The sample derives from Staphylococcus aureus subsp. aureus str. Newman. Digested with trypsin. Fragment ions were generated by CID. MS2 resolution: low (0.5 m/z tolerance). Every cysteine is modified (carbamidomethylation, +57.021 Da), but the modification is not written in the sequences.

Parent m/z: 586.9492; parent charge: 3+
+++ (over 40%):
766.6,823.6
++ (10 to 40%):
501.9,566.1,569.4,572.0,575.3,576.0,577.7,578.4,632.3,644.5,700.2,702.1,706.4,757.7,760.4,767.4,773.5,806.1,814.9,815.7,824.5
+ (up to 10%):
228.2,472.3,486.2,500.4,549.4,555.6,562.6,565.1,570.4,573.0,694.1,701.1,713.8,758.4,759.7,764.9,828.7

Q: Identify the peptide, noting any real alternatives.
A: INEDYHNIQDEQLK (99%)

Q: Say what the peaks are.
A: 228.2 b2+, 472.3 b4+, 549.4 y13+++, 562.6 y9++, 632.3 y5+, 644.5 y10++, 702.1 y11++, 760.4 y6+, 766.6 y12++, 823.6 y13++

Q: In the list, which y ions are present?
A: y5, y6, y9, y10, y11, y12 and y13.